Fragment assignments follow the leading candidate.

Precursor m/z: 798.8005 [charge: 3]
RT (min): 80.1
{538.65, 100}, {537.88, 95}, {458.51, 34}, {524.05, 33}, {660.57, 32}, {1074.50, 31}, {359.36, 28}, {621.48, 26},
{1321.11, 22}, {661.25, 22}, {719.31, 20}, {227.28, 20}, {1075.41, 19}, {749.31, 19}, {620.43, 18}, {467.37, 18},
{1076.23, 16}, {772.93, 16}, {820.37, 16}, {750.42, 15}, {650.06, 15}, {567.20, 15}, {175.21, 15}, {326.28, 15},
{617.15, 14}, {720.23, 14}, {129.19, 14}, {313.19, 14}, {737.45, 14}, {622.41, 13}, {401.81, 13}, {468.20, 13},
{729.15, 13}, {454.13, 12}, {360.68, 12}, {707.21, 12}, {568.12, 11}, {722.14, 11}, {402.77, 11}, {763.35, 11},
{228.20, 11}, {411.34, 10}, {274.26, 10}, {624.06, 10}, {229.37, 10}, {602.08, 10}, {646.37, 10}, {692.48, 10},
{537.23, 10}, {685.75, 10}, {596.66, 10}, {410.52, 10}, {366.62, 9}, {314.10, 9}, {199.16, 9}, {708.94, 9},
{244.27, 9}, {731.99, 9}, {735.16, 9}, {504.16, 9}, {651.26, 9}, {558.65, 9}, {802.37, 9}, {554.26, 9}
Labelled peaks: [(175.21, "y1 +R"), (359.36, "y3 +AL"), (458.51, "y4 +V"), (621.48, "y5 +Y"), (749.31, "y6 +Q"), (1074.50, "y9 +PEV"), (537.88, "y9^2"), (313.19, "b3 +KLA"), (620.43, "b6 +PPL"), (719.31, "b7 +V"), (820.37, "b8 +T"), (467.37, "b9^2 +L"), (524.05, "b10^2 +L"), (660.57, "b13^2 +SGE"), (708.94, "b14^2 +P"), (622.41, "y5 isotope"), (1075.41, "y9 isotope")]
Suggested sequence: KLAPPLVTLLSGEPEVQYVALR isolated at M+1 [high, 90%]
Elemental formula: C111H185N27O31 | Monoisotopic mass: 2392.3730 Da | Explained intensity: 40% | Source protein: AP-2 complex subunit beta (Ap2b1, Q9DBG3) | Residues: 283-304 | Taxon: Mus musculus | Neutral mass: 2393.380 Da (M+1 peak) | Order not shown by the fragments: K1-A3, P4-L6, S11-E13, E15-V16, A20-L21

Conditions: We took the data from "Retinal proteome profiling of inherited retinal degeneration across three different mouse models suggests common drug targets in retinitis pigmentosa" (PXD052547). The sample derives from Mus musculus. The peptides result from digestion with trypsin. Instrument: Orbitrap Fusion Lumos (fragmentation by HCD). Fragment m/z values are accurate only to about 0.5.